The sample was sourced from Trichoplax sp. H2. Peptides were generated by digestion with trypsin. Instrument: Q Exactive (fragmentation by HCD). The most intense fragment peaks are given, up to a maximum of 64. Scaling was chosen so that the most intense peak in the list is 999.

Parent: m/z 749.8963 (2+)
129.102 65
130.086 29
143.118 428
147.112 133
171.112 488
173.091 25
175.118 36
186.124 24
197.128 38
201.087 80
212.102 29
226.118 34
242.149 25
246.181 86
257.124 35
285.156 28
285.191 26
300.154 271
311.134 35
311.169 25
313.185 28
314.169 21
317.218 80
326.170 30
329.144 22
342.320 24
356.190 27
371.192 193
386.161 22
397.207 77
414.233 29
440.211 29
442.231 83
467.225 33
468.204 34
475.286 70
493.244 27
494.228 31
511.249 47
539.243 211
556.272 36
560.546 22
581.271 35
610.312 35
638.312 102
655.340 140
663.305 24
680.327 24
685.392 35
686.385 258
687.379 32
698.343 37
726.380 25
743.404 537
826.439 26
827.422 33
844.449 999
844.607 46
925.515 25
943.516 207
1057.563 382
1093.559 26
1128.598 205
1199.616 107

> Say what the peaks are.
147.112 is y_1 +K, 246.181 is y_2 +V, 317.218 is y_3 +A, 475.286 is y_5 +GT, 686.385 is y_7 +PN, 743.404 is y_8 +G, 844.449 is y_9 +T, 943.516 is y_10 +V, 1057.563 is y_11 +N, 1128.598 is y_12 +A, 171.112 is b_2 +GL, 300.154 is b_3 +E, 371.192 is b_4 +A, 442.231 is b_5 +A, 556.272 is b_6 +N, 655.340 is b_7 +V, 129.102 is y_1-18, 130.086 is y_1-17, 726.380 is y_8-17, 826.439 is y_9-18, 827.422 is y_9-17, 925.515 is y_10-18, 539.243 is b_6-17, 638.312 is b_7-17, 143.118 is a_2, 414.233 is a_5, 173.091 is TA internal, 201.087 is EA internal, 212.102 is PN internal, 257.124 is AAN internal, 285.156 is ANV internal, 314.169 is LEA internal, 356.190 is AANV internal

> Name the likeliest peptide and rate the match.
GLEAANVTGPNGTAVK (99%)

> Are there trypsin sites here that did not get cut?
There are none.

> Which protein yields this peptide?
CSD domain-containing protein (TRIADDRAFT_64023, B3RZU4, Trichoplax adhaerens), residues 89 to 104.

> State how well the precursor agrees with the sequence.
Error -0.4 ppm vs. calculated m/z 749.8966.